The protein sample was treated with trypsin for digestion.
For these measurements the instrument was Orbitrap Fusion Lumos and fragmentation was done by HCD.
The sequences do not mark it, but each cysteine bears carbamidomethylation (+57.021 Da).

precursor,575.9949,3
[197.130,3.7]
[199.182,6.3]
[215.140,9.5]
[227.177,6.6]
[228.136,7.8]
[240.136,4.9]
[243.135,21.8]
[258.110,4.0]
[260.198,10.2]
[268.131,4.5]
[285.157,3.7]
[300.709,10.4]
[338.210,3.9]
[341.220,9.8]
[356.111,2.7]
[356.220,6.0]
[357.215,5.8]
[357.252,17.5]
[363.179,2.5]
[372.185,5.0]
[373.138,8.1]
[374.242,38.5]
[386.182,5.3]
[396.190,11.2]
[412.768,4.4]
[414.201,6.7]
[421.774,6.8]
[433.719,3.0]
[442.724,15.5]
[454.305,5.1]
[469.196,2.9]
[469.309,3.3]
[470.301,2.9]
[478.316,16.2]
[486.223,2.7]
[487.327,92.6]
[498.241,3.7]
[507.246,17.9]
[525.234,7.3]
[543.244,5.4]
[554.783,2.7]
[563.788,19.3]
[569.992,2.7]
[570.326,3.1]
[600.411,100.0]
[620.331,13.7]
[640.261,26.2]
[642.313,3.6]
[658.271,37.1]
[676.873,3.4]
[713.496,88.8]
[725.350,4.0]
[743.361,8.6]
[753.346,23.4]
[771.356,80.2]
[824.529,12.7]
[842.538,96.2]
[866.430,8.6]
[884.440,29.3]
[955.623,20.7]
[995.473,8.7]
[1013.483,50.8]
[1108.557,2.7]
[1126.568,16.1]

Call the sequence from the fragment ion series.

The precursor's neutral mass is 1724.963 Da, given m/z 575.9949 and charge 3+.

From a start of water plus a proton (19.018), the y ions read from the C-terminal end:
y2 260.198: +241.180 = possibly K + L/I
y3 374.242: +114.044 = N
y4 487.327: +113.085 = L/I
y5 600.411: +113.084 = L/I
y6 713.496: +113.085 = L/I
y7 842.538: +129.042 = E
y8 955.623: +113.085 = L/I
Subtract the last y ion from the whole peptide (MH+): 770.35 = unidentified residues

b ions in order from the N-terminus, measured from a proton (1.007):
b 414.201: +413.194 = unidentified residues
b 543.244: +129.043 = E
b 658.271: +115.027 = D
b 771.356: +113.085 = L/I
b 884.440: +113.084 = L/I
b 1013.483: +129.043 = E
b 1126.568: +113.085 = L/I

Reading, N- to C-terminus: <413.194>EDLLELLLN<241.180> (unresolved stretches are given as masses). L stands for leucine or isoleucine, which have the same mass.

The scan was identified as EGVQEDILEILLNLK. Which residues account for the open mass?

The gap of 413.194 is EGVQ, calculated 413.191.
The gap of 241.180 is LK, calculated 241.179.
The peptide's calculated mass is 1724.956 Da.

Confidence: almost certain, 99%
Ions assigned:
mz,ion
199.182,internal IL-CO
215.140,internal LE-CO
227.177,internal IL
228.136,internal VQ
243.135,internal LE
258.110,internal QE
260.198,y2
268.131,b3-H2O
285.157,internal GVQ
300.709,y5++
338.210,internal ILE-H2O
341.220,internal LLN
356.220,internal ILE
357.215,y3-NH3
357.252,y6++
373.138,internal QED
374.242,y3
396.190,b4-H2O
412.768,y7-H2O++
414.201,b4
421.774,y7++
454.305,internal ILLN
469.309,y8-H2O++
470.301,y4-NH3
478.316,y8++
486.223,internal QEDI
487.327,y4
525.234,b5-H2O
543.244,b5
569.992,p-H2O+++
570.326,p-NH3+++
600.411,y5
640.261,b6-H2O
658.271,b6
713.496,y6
743.361,a7
753.346,b7-H2O
771.356,b7
824.529,y7-H2O
842.538,y7
866.430,b8-H2O
884.440,b8
955.623,y8
995.473,b9-H2O
1013.483,b9
1108.557,b10-H2O
1126.568,b10